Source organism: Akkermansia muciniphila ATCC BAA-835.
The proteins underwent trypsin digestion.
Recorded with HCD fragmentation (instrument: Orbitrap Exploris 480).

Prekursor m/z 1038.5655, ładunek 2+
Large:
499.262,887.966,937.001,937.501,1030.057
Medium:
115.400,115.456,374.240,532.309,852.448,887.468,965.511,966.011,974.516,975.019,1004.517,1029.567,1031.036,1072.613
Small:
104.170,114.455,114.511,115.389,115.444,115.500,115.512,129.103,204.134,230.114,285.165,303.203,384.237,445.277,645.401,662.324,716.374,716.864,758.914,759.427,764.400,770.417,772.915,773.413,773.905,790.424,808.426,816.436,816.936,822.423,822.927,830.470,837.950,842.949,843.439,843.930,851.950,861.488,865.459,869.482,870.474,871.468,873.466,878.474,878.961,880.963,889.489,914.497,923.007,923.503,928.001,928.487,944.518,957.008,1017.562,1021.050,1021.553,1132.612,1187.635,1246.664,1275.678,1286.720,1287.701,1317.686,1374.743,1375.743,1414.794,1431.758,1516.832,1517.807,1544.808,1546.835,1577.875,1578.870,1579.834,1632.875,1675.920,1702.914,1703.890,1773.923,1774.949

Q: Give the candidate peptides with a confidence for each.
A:
  AGRVDYKVDKNANISAAVGK | confident

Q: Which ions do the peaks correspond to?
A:
129.103,y1-H2O
204.134,y2
230.114,internal SAA
285.165,b3
303.203,y3
374.240,y4
384.237,b4
445.277,y5
499.262,b5
532.309,y6
645.401,y7
662.324,b6
716.374,b13++
759.427,y8
764.400,b14-NH3++
772.915,b14++
773.413,b14++ M+1
790.424,b7
816.436,b15++
816.936,b15++ M+1
830.470,y9
837.950,y16-H2O++
842.949,b16-H2O++
843.439,b16-NH3++
851.950,b16++
852.448,b16++ M+1
871.468,b8-H2O
878.474,b17-H2O++
878.961,b17-NH3++
887.468,b17++
887.966,y17-NH3++
889.489,b8
928.001,b18-H2O++
928.487,b18-NH3++
937.001,b18++
937.501,b18++ M+1
944.518,y10
957.008,b19-NH3++
965.511,b19++
966.011,y18-NH3++
974.516,y18++
975.019,y18++ M+1
1004.517,b9
1029.567,p-H2O++
1030.057,p-NH3++
1072.613,y11
1132.612,b10
1187.635,y12
1246.664,b11
1286.720,y13
1317.686,b12
1414.794,y14
1431.758,b13
1516.832,a14
1544.808,b14
1577.875,y15
1578.870,y15 M+1
1702.914,b16
1773.923,b17
1774.949,y17-NH3

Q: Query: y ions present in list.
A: y2, y3, y4, y5, y6, y7, y8, y9, y10, y11, y12, y13, y14, y15 and y18.

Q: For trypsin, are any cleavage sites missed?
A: Yes, 3; the enzyme did not cut after R3, K7 and K10.